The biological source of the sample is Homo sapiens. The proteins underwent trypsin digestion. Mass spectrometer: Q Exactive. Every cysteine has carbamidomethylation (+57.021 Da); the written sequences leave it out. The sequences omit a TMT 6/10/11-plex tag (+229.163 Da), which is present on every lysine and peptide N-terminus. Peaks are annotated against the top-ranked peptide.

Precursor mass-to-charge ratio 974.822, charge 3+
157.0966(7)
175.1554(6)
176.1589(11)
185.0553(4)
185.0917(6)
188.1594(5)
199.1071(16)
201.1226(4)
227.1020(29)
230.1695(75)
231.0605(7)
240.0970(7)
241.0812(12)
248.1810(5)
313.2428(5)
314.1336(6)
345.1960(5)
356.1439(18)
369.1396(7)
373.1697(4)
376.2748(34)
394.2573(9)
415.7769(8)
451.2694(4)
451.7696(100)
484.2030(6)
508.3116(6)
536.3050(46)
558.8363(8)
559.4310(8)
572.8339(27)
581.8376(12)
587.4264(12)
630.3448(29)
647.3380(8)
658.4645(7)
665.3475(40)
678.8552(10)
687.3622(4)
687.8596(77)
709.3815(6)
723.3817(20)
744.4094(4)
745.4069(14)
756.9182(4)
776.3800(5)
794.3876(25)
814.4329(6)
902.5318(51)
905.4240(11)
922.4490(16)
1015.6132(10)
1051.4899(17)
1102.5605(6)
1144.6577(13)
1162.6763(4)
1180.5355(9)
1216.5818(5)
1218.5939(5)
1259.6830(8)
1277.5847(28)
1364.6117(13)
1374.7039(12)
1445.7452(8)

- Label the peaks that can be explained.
  451.7696 = b4(2+), 687.8596 = b8(2+), 230.1695 = intact tag, 902.5318 = b4, 536.3050 = y2, 665.3475 = y3, 376.2748 = y1, 630.3448 = b7(2+), 227.1020 = internal PE, 1277.5847 = y8, 572.8339 = b6(2+), 794.3876 = y4, 723.3817 = b9(2+), 356.1439 = internal PEE, 1051.4899 = y6, 922.4490 = y5, 199.1071 = internal PE-28, 1144.6577 = b6, 1364.6117 = y9, 1374.7039 = b8, 587.4264 = b1, 905.4240 = y5-17, 1015.6132 = b5, 678.8552 = b8-18(2+), 394.2573 = b3(2+), 1180.5355 = y7, 647.3380 = y3-18, 1259.6830 = b7, 1445.7452 = b9, 559.4310 = a1, 231.0605 = internal N[Deamidated]D, 658.4645 = b2, 157.0966 = internal SP-28, 484.2030 = internal PEEQ, 814.4329 = b11-18(2+), 185.0917 = internal SP, 314.1336 = internal SPE, 508.3116 = b5(2+), 776.3800 = y4-18, 201.1226 = internal LS

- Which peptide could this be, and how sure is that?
  * KAEDIEN[Deamidated]DALSPEEQEECK (99%)

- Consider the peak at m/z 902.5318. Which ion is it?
  Peak m/z 902.5318 -> b4: the first 4 residues (KAED), charge 1+.

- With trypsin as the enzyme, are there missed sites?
  Cleavage did not occur after K1; the total is 1.

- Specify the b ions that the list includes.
  b1, b2, b3, b4, b5, b6, b7, b8 and b9.